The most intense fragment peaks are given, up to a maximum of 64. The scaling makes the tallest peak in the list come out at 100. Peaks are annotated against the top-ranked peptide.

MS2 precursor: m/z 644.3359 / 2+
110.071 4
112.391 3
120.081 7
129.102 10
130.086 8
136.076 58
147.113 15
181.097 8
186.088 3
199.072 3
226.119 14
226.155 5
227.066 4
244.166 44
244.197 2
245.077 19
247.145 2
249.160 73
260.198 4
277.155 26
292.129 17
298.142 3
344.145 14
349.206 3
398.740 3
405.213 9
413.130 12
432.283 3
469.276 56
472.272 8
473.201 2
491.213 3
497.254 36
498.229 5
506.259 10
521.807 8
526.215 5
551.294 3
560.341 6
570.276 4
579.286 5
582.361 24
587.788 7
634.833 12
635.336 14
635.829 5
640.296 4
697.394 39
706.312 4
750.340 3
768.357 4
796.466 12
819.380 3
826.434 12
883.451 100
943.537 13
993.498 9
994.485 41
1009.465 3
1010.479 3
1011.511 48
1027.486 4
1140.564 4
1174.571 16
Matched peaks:
129.10  y1-H2O
130.09  y1-NH3
136.08  imm Y
147.11  y1
186.09  int(QG)
226.12  int(PQ)
226.16  y2-H2O
244.17  y2
249.16  a2
277.16  b2
292.13  int(YQ)
405.21  b3
469.28  y4
497.25  y9-H2O++
506.26  y9++
582.36  y5
587.79  y10++
697.39  y6
706.31  b6
826.43  y7
883.45  y8
993.50  y9-H2O
994.49  y9-NH3
1011.51  y9
1174.57  y10
Possible peptides:
  IYQGEDLPQPK, probability 0.99
Modified residues: none; Molecular formula: C58H90N14O19; Calculated mass: 1286.6507 Da; Matched intensity: 75%; Bond coverage: 9 of 10; Measured neutral mass: 1286.657 Da
Probable second peptide in the scan: EDVFVHQTAIK, 2+, precursor 643.84. Ions: b2 245.08, y2 260.20, b3 344.15, y4 432.28, b4 491.21, y5 560.34, y7 796.47, y8 943.54, b9 1027.49, b10 1140.56

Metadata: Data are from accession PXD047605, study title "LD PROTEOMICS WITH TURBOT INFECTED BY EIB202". Species of origin: Scophthalmus maximus. Proteolysis: trypsin. The spectra come from Q Exactive HF, and fragmentation was by HCD.